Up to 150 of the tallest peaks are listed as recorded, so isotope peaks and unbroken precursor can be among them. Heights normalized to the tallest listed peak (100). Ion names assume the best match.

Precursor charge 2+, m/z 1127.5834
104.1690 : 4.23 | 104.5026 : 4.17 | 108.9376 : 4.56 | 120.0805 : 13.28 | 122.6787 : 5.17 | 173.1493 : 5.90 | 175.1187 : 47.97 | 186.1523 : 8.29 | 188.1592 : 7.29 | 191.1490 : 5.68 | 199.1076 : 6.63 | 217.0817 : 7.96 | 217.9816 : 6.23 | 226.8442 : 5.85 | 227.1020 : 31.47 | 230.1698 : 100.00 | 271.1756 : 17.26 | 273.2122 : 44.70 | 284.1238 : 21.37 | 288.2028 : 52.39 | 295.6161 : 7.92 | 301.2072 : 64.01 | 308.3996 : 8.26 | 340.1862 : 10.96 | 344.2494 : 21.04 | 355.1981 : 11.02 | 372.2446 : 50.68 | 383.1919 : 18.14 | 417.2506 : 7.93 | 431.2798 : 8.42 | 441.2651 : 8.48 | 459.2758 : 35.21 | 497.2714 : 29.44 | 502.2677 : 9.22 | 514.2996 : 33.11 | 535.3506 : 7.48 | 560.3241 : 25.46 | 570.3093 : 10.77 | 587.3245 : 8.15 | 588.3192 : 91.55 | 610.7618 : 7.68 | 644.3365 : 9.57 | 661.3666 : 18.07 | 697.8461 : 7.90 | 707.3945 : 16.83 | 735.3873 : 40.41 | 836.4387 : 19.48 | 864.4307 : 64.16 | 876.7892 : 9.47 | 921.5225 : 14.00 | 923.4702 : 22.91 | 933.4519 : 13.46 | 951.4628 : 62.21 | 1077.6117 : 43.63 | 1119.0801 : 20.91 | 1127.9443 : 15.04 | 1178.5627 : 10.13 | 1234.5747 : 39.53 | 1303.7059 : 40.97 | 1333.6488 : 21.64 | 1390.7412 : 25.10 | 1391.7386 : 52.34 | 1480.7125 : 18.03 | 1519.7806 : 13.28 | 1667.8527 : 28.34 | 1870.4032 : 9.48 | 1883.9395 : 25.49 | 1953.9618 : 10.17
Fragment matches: 175.12 y1, 288.20 y2, 417.25 y3, 514.30 y4, 661.37 y5, 921.52 y7, 1077.61 y9, 1303.71 y11, 1390.74 y12, 1519.78 y13, 1953.96 y17, 301.21 b1, 372.24 b2, 459.28 b3, 588.32 b4, 735.39 b5, 864.43 b6, 951.46 b7, 1234.57 b10, 1333.65 b11, 1480.71 b12, 271.18 y2-17, 497.27 y4-17, 644.34 y5-17, 441.27 b3-18, 570.31 b4-18, 933.45 b7-18, 273.21 a1, 344.25 a2, 431.28 a3, 560.32 a4, 707.39 a5, 836.44 a6, 923.47 a7, 1119.08 p-17^2+, 199.11 int PE-28, 217.08 int SE, 227.10 int PE, 284.12 int PEG, 340.19 int PEL, 383.19 int PEGV, 120.08 immonium F, 230.17 whole tag
Candidates, best first:
#1 (+229.16)-AASEFESPEGVFLFPELR - 99%
Modifications: a TMT 6/10/11-plex tag on the N-terminus | Elemental formula: C102[13C]4H157N22[15N]O31 | Precursor error: +0.1 ppm | Share of listed intensity explained: 82% | Cleavages seen: 16 of 17 | Measured neutral mass: 2253.152 Da | Order not fixed by the main ion series: P8-E9

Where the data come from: The analysed material came from Canis lupus familiaris. Recorded for this sample: strain: MDCK-II. The peptides result from digestion with trypsin. Instrument of acquisition: Orbitrap Fusion Lumos.